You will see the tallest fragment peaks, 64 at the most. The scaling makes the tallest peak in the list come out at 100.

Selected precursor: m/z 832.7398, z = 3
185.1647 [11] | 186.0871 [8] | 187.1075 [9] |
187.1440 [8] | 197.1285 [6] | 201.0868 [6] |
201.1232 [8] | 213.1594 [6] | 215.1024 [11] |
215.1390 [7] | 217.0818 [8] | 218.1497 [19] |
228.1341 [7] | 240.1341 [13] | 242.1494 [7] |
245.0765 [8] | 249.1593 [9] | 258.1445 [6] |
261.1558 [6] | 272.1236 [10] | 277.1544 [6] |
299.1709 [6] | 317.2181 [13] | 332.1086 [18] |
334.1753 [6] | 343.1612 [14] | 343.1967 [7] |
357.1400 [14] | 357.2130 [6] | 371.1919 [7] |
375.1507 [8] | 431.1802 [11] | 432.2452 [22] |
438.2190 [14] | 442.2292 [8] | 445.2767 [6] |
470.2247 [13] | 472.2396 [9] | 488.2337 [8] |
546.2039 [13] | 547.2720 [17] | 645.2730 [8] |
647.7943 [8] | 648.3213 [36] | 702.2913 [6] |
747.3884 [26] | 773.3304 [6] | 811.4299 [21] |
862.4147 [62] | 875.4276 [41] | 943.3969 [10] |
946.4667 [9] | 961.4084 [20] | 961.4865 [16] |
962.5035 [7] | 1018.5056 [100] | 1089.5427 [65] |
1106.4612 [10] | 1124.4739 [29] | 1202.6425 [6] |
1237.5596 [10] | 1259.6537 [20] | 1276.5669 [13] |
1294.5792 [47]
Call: EKVDESDSAYLGIAGVDVTDDVAK, very strong, 99%
Modifications: none; Elemental formula: C106H170N26O43; Mass error: +2.4 ppm; Explained intensity: 75%; Taxon: Roseburia intestinalis
Interpreted peaks: 187.1075: int VD-CO, 201.1232: y2-NH3, 215.1024: int VD, 217.0818: int ES, 218.1497: y2, 228.1341: int AGV, 240.1341: b2-H2O, 242.1494: int GIA, 245.0765: int DE, 249.1593: int YL-CO, 258.1445: b2, 272.1236: int GVD, 277.1544: int YL, 299.1709: int GIAG, 317.2181: y3, 332.1086: int DES, 334.1753: int YLG, 343.1612: int AGVD, 343.1967: int KVD, 357.2130: b3, 371.1919: int GVDV, 431.1802: int VDES, 432.2452: y4, 472.2396: b4, 547.2720: y5, 647.7943: b12++, 648.3213: y6, 747.3884: y7, 862.4147: y8, 943.3969: b9-H2O, 961.4084: b9, 961.4865: y9, 1018.5056: y10, 1089.5427: y11, 1106.4612: b10-H2O, 1124.4739: b10, 1237.5596: b11, 1259.6537: y13, 1276.5669: b12-H2O, 1294.5792: b12

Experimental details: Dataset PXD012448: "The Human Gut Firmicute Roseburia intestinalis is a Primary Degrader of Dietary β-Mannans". The sample comes from Roseburia intestinalis L1-82. Conditions of this sample: strain: L1-82; genome: PRJNA30005; medium: YCFA with 0.5% glucose; time: mid-exponential phase. Peptides were produced with trypsin as the protease. Run on Q Exactive, fragmented with HCD.